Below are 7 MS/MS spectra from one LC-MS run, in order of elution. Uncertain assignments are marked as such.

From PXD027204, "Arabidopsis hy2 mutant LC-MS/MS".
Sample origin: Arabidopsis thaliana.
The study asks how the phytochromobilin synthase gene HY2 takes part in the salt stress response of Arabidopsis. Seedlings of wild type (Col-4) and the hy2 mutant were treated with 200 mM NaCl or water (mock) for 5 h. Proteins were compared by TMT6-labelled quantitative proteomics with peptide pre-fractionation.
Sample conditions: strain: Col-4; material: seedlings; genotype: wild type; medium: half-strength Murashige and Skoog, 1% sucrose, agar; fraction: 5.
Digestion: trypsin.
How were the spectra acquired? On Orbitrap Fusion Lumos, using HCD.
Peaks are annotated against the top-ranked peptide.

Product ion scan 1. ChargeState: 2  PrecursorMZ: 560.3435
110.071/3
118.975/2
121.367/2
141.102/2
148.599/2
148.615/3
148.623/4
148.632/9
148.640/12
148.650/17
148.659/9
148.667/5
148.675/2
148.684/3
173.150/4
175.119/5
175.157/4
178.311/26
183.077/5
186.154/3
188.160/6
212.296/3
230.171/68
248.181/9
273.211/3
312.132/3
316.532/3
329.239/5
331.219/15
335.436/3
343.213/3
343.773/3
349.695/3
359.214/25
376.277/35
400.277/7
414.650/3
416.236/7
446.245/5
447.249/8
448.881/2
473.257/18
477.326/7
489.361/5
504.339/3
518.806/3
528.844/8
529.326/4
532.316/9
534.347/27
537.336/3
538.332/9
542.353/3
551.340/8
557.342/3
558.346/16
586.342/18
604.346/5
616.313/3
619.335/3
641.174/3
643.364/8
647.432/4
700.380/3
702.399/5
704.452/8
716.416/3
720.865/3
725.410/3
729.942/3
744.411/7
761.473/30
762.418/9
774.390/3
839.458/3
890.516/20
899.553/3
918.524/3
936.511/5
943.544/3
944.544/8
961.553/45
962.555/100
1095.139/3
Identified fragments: 376.277: y(1) +K[+229.1629]; 477.326: y(2) +T; 534.347: y(3) +G; 647.432: y(4) +I; 704.452: y(5) +G; 761.473: y(6) +G; 359.214: b(1) +[+229.1629]-E; 416.236: b(2) +G; 473.257: b(3) +G; 586.342: b(4) +I; 643.364: b(5) +G; 744.411: b(6) +T; 331.219: a(1); 558.346: a(4); 716.416: a(6); 551.340: precursor-H2O^2+; 230.171: whole tag
Candidate peptides:
#1 [+229.1629]-EGGIGTK[+229.1629]	95%
Elemental formula: C43[13C]8H88N10[15N]2O15
Theoretical neutral mass: 1118.6701 Da

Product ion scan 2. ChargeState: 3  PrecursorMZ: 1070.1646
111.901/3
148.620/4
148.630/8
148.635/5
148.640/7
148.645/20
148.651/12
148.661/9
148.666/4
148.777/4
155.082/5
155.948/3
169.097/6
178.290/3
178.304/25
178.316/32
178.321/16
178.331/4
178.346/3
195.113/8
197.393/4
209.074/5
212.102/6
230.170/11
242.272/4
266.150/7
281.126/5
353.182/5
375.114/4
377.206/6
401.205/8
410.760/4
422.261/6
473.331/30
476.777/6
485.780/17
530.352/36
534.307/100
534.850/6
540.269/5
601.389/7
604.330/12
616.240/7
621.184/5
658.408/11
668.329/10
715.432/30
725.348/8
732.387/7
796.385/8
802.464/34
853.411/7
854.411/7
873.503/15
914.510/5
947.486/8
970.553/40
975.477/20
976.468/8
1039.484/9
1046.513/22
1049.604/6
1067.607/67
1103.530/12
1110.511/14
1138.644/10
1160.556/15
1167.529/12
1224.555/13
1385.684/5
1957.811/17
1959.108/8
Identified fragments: 473.331: y(2) +PK[+229.1629]; 530.352: y(3) +G; 601.389: y(4) +A; 658.408: y(5) +G; 715.432: y(6) +G; 802.464: y(7) +S; 873.503: y(8) +A; 970.553: y(9) +P; 485.780: y(9)^2+; 1067.607: y(10) +P; 534.307: y(10)^2+; 1138.644: y(11) +A; 377.206: b(1) +[+229.1629]-M[+15.9949]; 540.269: b(2) +Y; 668.329: b(3) +Q; 725.348: b(4) +G; 796.385: b(5) +A; 853.411: b(6) +G; 1110.511: b(9) +GEA; 1167.529: b(10) +G; 1224.555: b(11) +G; 476.777: y(9)-H2O^2+; 1049.604: y(10)-H2O; 604.330: b(3)-CH4SO; 732.387: b(5)-CH4SO; 975.477: b(8)-CH4SO; 1046.513: b(9)-CH4SO; 1103.530: b(10)-CH4SO; 1160.556: b(11)-CH4SO; 155.082: internal GP; 169.097: internal AP; 195.113: internal PP; 212.102: internal GGP; 266.150: internal APP; 353.182: internal PPAS; 230.170: whole tag; 854.411: b(6) M+1
Candidate peptides:
#1 [+229.1629]-M[+15.9949]YQGAGGEAGGPGASGMDDDAPPASGGAGPK[+229.1629] via the M+1 peak	99%
Elemental formula: C127[13C]8H209N35[15N]2O49S2
Theoretical neutral mass: 3206.4650 Da

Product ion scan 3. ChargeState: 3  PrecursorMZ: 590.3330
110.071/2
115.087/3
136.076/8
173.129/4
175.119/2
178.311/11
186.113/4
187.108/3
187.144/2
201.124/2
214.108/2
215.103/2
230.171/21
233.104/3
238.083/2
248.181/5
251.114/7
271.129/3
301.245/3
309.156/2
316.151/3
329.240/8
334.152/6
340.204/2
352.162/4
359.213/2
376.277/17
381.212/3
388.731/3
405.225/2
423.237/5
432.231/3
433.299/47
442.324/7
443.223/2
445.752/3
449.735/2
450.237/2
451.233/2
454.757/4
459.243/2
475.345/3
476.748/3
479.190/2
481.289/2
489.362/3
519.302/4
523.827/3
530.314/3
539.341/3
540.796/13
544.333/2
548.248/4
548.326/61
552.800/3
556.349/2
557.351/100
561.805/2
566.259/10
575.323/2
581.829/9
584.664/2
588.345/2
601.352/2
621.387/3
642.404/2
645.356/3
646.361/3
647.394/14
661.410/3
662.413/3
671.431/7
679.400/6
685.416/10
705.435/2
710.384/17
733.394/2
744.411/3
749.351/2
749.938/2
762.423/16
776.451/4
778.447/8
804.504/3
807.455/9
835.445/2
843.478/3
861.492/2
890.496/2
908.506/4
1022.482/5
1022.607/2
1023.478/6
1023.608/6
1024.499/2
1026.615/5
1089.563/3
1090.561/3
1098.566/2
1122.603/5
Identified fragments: 376.277: y(1) +K[+229.1629]; 433.299: y(2) +G; 548.326: y(3) +D; 647.394: y(4) +V; 762.423: y(5) +D; 861.492: y(6) +V; 329.240: b(1) +[+229.1629]-V; 442.324: b(2) +I; 557.351: b(3) +D; 807.455: b(5) +PH[+15.9949]; 908.506: b(6) +T; 454.757: b(6)^2+; 1122.603: b(8) +VD; 561.805: b(8)^2+; 530.314: y(3)-H2O; 744.411: y(5)-H2O; 843.478: y(6)-H2O; 1098.566: y(8)-NH3; 539.341: b(3)-H2O; 890.496: b(6)-H2O; 445.752: b(6)-H2O^2+; 552.800: b(8)-H2O^2+; 301.245: a(1); 584.664: precursor-NH3^3+; 173.129: internal TV-CO; 187.108: internal VD-CO; 201.124: internal TV; 215.103: internal VD; 251.114: internal PH[+15.9949]; 316.151: internal TVD; 334.152: internal PH[+15.9949]T-H2O; 352.162: internal PH[+15.9949]T; 451.233: internal PH[+15.9949]TV; 566.259: internal PH[+15.9949]TVD; 110.071: Imm-H; 230.171: whole tag
Candidate peptides:
#1 [+229.1629]-VIDPH[+15.9949]TVDVDGK[+229.1629]	60%
#2 [+229.1629]-VIDP[+15.9949]HTVDVDGK[+229.1629]	15%
The fragments leave the site open.

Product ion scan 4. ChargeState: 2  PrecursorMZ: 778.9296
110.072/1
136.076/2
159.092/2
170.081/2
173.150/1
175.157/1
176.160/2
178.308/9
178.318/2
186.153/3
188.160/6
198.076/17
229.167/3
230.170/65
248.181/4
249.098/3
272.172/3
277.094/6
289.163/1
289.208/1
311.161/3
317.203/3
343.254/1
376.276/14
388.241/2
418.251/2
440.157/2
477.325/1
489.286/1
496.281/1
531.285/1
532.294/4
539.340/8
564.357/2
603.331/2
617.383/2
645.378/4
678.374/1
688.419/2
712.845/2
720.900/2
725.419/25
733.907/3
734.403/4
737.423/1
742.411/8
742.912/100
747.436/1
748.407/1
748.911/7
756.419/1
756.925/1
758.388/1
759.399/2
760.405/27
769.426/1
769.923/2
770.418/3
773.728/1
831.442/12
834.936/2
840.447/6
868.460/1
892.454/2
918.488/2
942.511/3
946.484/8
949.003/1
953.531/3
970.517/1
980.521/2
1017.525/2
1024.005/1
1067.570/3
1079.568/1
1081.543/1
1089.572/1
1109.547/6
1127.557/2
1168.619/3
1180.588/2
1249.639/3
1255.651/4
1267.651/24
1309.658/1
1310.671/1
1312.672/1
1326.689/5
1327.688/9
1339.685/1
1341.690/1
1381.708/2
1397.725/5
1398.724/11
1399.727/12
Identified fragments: 376.276: y(1) +K[+229.1629]; 725.419: y(4) +DSF; 840.447: y(5) +D; 1255.651: y(10); 831.442: b(7); 946.484: b(8) +D; 1180.588: b(10) +SF; 1081.543: y(8)-H2O; 918.488: a(8); 769.426: precursor-H2O^2+; 769.923: precursor-NH3^2+; 770.418: precursor-NH3^2+ M+1
Candidate peptides:
#1 [+229.1629]-AGVSATDDSFK[+229.1629] via the M+1 peak	30%

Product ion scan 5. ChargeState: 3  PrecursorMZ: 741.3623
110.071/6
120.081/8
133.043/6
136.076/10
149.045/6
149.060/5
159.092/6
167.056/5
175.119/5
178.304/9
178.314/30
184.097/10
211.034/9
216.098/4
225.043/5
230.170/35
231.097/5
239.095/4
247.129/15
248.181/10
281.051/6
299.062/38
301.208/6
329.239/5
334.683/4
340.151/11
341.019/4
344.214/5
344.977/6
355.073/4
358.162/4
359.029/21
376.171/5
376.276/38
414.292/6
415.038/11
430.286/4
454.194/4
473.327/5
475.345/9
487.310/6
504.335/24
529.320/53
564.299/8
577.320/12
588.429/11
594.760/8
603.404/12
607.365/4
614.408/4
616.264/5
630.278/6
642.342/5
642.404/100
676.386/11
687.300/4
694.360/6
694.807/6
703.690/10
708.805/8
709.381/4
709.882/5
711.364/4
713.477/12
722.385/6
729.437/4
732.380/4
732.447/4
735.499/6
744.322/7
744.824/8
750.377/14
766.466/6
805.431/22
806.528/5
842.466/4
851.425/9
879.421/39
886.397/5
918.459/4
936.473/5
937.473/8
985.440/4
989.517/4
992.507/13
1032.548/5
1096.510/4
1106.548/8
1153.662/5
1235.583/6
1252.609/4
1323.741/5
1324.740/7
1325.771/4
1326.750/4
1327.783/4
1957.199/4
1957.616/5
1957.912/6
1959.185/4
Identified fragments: 376.276: y(1) +K[+229.1629]; 504.335: y(2) +Q; 603.404: y(3) +V; 766.466: y(4) +Y; 577.320: b(3) +[+229.1629]-EAF; 676.386: b(4) +V; 805.431: b(5) +E; 936.473: b(6) +M; 1096.510: b(7) +C[+57.0215]; 487.310: y(2)-NH3; 918.459: b(6)-H2O; 120.081: Imm-F; 133.043: Imm-C(cam); 136.076: Imm-Y; 230.170: whole tag; 937.473: b(6) M+1
Candidate peptides:
#1 [+229.1629]-EAFVEMC[+57.0215]NDEYVQK[+229.1629] via the M+2 peak	60%
#2 [+229.1629]-EAFVEMC[+57.0215]N[+0.9840]DEYVQK[+229.1629] via the M+1 peak	35%
The 1 Da shift has two readings: isotope or deamidation.
Protein match: Geranylgeranyl diphosphate reductase, chloroplastic (CHLP, Q9CA67)
Position in protein: 409-422
Taxon: Arabidopsis thaliana

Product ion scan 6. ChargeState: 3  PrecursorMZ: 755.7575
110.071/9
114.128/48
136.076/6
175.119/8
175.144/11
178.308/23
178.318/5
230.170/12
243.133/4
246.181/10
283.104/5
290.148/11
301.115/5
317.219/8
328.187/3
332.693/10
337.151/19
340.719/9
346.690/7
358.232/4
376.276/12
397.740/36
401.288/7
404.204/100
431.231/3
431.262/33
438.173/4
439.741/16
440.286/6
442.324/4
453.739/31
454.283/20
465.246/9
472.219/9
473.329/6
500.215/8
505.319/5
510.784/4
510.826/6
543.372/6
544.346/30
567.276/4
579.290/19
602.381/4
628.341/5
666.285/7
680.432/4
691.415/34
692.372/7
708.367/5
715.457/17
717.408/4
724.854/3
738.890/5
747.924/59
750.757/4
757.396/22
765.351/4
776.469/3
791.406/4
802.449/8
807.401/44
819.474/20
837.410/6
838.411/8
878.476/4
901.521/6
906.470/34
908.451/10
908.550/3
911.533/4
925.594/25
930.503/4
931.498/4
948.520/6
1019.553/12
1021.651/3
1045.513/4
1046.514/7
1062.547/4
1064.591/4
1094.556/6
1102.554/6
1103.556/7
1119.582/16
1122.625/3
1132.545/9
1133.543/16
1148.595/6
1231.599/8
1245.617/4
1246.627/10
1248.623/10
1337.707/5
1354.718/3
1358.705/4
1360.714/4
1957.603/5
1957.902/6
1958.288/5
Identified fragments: 175.119: y(1) +R; 708.367: y(6); 837.410: y(7) +E; 908.451: y(8) +A; 1045.513: y(9) +H; 1132.545: y(10) +S; 1245.617: y(11) +I; 1358.705: y(12) +L; 442.324: b(2) +[+229.1629]-LV; 543.372: b(3) +T; 680.432: b(4) +H; 340.719: b(4)^2+; 397.740: b(5)^2+ +N; 454.283: b(6)^2+ +L; 510.826: b(7)^2+ +L; 776.469: b(5)-H2O; 110.071: Imm-H; 136.076: Imm-Y; 230.170: whole tag
Candidate peptides:
#1 [+229.1629]-LVTHNLLISHAEAVEAYR	90%
Elemental formula: C99[13C]4H166N27[15N]O29
Theoretical neutral mass: 2264.2480 Da

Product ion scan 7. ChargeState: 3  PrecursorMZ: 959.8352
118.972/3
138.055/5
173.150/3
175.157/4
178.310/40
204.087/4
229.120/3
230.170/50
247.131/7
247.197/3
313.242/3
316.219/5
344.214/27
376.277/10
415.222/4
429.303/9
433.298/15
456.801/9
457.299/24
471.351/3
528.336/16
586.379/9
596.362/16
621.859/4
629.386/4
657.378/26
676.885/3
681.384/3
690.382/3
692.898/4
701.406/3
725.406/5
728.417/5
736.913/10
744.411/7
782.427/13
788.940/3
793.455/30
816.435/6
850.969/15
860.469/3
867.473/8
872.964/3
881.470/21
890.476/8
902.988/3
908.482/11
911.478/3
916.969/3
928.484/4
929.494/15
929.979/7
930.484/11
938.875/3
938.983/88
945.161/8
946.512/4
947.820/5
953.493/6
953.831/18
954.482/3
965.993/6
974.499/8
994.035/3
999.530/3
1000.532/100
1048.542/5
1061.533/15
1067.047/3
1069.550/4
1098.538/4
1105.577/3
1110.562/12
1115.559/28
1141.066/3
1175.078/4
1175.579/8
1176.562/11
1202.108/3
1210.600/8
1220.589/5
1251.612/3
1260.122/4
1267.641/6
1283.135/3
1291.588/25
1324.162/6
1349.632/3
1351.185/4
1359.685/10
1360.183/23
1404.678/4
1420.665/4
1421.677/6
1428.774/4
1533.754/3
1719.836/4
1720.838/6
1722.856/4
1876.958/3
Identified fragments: 376.277: y(1) +K[+229.1629]; 433.298: y(2) +G; 596.362: y(3) +Y; 725.406: y(4) +E; 782.427: y(5) +G; 929.494: y(6) +F; 1000.532: y(7) +A; 1115.559: y(8) +N[+0.9840]; 736.913: y(9)^2+ +K[+229.1629]; 793.455: y(10)^2+ +L; 850.969: y(11)^2+ +D; 908.482: y(12)^2+ +D; 965.993: y(13)^2+ +D; 1067.047: y(15)^2+ +TT; 1110.562: y(16)^2+ +S; 1175.078: y(17)^2+ +E; 1210.600: y(18)^2+ +A; 344.214: b(1) +[+229.1629]-N; 457.299: b(2) +L; 528.336: b(3) +A; 657.378: b(4) +E; 744.411: b(5) +S; 946.512: b(7) +TT; 1061.533: b(8) +D; 1176.562: b(9) +D; 1291.588: b(10) +D; 1404.678: b(11) +L; 881.470: b(12)^2+ +K[+229.1629]; 1876.958: b(13) +N[+0.9840]; 938.983: b(13)^2+; 974.499: b(14)^2+ +A; 1141.066: b(17)^2+ +FGE; 911.478: y(6)-H2O; 1098.538: y(8)-NH3; 872.964: b(12)-NH3^2+; 929.979: b(13)-H2O^2+; 316.219: a(1); 429.303: a(2); 629.386: a(4); 953.493: precursor-H2O^3+; 953.831: precursor-NH3^3+; 229.120: internal DL; 471.351: internal LK[+229.1629]; 586.379: internal DLK[+229.1629]; 701.406: internal DDLK[+229.1629]; 230.170: whole tag; 930.484: b(13)-H2O^2+ M+1; 1175.579: y(17)^2+ M+1
Candidate peptides:
#1 [+229.1629]-NLAESTTDDDLK[+229.1629]N[+0.9840]AFGEYGK[+229.1629] via the M+1 peak	90%
Elemental formula: C117[13C]12H201N26[15N]3O44
Theoretical neutral mass: 2875.4696 Da
Protein match: Polyadenylate-binding protein 2 (PAB2, P42731)
Position in protein: 221-240
Taxon: Arabidopsis thaliana